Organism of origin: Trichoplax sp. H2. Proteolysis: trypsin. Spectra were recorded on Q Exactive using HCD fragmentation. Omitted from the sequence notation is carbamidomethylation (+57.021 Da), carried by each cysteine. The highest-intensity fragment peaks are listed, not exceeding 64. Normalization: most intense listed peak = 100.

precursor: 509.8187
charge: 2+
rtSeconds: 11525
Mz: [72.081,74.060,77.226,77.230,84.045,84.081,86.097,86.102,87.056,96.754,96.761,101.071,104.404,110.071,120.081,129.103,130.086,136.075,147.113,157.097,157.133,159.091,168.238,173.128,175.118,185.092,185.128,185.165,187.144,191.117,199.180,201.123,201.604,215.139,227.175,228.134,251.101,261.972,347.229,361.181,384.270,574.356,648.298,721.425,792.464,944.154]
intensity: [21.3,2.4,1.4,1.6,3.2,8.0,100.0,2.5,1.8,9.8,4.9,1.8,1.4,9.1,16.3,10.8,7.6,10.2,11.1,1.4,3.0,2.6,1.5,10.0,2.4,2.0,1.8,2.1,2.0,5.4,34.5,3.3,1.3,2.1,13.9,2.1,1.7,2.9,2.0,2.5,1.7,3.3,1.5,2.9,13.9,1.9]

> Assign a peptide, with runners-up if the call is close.
LLAFVQTVK (confidence 0.99)

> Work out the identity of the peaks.
| m/z | ion |
|---|---|
| 72.081 | Imm-V |
| 74.060 | Imm-T |
| 84.045 | Imm-Q-NH3 |
| 84.081 | Imm-K-NH3 |
| 86.097 | Imm-L/I |
| 101.071 | Imm-Q |
| 120.081 | Imm-F |
| 129.103 | y1-H2O |
| 130.086 | y1-NH3 |
| 147.113 | y1 |
| 157.133 | int(LA-CO) |
| 173.128 | int(TV-CO) |
| 185.128 | int(LA) |
| 199.180 | a2 |
| 201.123 | int(TV) |
| 227.175 | b2 |
| 228.134 | int(VQ) |
| 347.229 | y3 |
| 574.356 | y5 |
| 721.425 | y6 |
| 792.464 | y7 |

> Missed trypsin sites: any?
Missed sites: 0.

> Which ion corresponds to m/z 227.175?
The peak at m/z 227.175 is assigned to b2, which represents the first 2 residues (LL), charge 1+.

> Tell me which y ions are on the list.
y1, y3, y5, y6 and y7.

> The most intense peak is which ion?
That peak, m/z 86.097, is Imm-L/I: the immonium ion of leucine or isoleucine.